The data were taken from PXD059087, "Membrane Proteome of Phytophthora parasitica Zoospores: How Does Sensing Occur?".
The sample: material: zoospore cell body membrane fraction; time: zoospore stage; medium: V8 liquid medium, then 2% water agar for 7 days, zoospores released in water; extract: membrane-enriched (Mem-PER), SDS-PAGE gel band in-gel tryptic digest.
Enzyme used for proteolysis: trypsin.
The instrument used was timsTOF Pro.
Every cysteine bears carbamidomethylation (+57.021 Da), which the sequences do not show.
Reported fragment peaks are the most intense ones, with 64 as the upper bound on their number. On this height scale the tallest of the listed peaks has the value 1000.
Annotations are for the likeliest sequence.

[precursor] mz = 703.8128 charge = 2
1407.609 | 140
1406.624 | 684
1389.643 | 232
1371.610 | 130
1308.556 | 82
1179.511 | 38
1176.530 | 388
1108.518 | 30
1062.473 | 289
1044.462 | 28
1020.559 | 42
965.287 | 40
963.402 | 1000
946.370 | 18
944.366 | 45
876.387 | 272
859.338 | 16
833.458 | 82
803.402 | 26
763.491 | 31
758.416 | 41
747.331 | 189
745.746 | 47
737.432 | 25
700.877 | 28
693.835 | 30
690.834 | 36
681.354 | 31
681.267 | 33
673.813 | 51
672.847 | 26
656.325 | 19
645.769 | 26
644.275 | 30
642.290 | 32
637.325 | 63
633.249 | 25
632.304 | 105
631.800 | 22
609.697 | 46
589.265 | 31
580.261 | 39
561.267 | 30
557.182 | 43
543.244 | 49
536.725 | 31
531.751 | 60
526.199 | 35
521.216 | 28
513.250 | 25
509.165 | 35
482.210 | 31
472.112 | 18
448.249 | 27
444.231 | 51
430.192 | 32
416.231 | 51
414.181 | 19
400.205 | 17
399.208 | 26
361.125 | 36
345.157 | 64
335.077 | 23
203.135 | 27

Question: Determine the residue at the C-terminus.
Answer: R, arginine.

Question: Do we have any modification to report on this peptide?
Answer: The answer is no.

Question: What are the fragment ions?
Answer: 345.157 -> b3 | 444.231 -> b4 | 482.210 -> y9^2 | 513.250 -> b5-18 | 531.751 -> y10^2 | 543.244 -> y5-18 | 561.267 -> y5 | 580.261 -> y11-17^2 | 632.304 -> y6 | 642.290 -> b6-18 | 645.769 -> y12-17^2 | 747.331 -> y7 | 859.338 -> y8-17 | 876.387 -> y8 | 944.366 -> b9-17 | 946.370 -> y9-17 | 963.402 -> y9 | 1044.462 -> y10-18 | 1062.473 -> y10 | 1176.530 -> y11 | 1406.624 -> parent

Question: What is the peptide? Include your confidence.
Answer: VMNVSEDADGVDR
Estimated probability: 99%
Alternatives: nothing close